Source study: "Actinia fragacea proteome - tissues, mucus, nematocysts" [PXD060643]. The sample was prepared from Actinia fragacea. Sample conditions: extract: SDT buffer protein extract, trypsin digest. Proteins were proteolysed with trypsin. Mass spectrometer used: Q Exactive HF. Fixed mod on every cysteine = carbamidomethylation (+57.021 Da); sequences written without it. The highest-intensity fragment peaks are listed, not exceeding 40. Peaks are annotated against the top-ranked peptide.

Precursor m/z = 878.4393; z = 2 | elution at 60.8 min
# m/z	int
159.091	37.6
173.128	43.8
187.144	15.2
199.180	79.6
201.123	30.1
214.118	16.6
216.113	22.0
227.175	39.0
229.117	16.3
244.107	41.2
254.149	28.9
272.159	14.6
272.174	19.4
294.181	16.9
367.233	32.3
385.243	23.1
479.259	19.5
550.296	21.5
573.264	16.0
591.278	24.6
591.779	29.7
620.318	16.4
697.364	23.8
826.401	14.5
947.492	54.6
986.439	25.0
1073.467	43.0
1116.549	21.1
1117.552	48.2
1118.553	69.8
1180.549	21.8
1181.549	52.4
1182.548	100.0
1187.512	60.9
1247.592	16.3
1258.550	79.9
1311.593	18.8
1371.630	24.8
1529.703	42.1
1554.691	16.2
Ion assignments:
199.180 a2
227.175 b2
254.149 internal-IGT-H2O
272.159 internal-IGT
294.181 y2
367.233 b4-H2O
385.243 b4
479.259 y4
550.296 y5
697.364 y6
826.401 y7
986.439 y8
1073.467 y9
1187.512 y10
1258.550 y11
1371.630 y12
1529.703 y14
Call: IIGTLANSCEFANAFK
Confidence in the match: confident, 99%
Elemental formula: C78H122N20O24S
Calculated monoisotopic mass: 1754.8662 Da
Source protein: Endothelin-converting enzyme 1-like (LOC116300271, A0A6P8IE76)
Observed mass: 1754.864 Da
Residues whose order the peaks leave open: G3-T4, N13-A14, F15-K16